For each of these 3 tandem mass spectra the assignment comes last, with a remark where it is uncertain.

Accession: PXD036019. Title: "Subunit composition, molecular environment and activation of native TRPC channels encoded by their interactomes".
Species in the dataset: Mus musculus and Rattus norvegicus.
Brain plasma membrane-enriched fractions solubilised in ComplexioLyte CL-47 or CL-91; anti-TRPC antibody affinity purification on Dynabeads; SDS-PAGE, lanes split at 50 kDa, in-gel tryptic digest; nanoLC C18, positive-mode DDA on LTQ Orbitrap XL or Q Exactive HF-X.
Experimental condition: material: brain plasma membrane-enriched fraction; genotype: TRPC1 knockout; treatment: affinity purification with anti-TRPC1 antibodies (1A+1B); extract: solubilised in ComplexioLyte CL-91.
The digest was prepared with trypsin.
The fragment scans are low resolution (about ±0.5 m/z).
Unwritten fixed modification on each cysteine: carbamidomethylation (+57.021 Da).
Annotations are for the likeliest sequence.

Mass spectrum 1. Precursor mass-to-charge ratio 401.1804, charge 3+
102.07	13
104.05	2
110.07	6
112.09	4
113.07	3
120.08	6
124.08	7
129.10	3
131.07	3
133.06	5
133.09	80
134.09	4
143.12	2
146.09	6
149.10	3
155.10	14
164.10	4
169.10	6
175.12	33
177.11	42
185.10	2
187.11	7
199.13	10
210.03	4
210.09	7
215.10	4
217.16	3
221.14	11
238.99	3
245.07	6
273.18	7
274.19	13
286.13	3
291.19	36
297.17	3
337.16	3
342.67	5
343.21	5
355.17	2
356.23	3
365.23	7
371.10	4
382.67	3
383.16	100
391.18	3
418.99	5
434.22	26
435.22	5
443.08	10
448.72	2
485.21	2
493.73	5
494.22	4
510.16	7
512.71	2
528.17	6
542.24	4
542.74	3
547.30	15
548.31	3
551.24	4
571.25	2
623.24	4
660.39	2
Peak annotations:
y1 +R: 175.12
y6^3+: 291.19
b2^2+ +TT: 102.07
b7^2+: 434.22
b4-H2O: 443.08
Proposed peptides:
* TTEESYRCR: uncertain, 60%

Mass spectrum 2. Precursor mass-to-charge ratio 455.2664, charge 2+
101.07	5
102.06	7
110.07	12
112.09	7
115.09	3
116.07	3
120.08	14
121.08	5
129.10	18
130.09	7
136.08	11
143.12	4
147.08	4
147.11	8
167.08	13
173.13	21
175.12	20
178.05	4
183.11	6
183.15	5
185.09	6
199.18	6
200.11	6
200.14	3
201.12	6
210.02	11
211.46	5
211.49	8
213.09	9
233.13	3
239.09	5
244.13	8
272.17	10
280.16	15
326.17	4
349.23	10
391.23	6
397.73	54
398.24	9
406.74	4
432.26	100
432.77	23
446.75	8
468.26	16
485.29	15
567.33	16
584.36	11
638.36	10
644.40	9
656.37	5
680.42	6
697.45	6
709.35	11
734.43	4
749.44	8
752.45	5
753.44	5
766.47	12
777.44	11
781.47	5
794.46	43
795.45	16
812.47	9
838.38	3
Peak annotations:
y1 +K: 147.11
y4 +ALH: 468.26
y5 +V: 567.33
y6 +A: 638.36
y7 +R: 794.46
y7^2+: 397.73
b2 +DR: 272.17
y1-H2O: 129.10
y7-NH3: 777.44
b3-NH3: 326.17
a2: 244.13
a5: 485.29
immonium H: 110.07
y7 M+1: 795.45
Proposed peptides:
* DRAVALHK: favoured, 75%

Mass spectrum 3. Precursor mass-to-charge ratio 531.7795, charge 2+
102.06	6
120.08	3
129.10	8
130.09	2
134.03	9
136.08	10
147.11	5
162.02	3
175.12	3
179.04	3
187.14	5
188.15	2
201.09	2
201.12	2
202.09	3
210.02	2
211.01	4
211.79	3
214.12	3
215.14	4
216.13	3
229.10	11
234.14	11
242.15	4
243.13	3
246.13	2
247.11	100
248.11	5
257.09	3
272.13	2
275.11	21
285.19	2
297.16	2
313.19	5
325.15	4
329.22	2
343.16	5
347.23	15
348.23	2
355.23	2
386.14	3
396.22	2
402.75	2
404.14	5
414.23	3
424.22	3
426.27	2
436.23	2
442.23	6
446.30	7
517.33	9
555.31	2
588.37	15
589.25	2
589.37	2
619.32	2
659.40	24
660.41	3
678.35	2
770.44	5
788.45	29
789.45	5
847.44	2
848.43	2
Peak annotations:
y1 +K: 147.11
y2 +K: 275.11
y3 +E: 404.14
b2 +EV: 229.10
b6: 659.40
b7 +E: 788.45
y1-H2O: 129.10
b2-H2O: 211.01
b7-H2O: 770.44
a1: 102.06
b5 or y5-H2O: 588.37
b6 M+1: 660.41
b7 M+1: 789.45
Proposed peptides:
* EVVEMAEKK: uncertain, 50%
* SVSERSAAQK: outside chance, 20%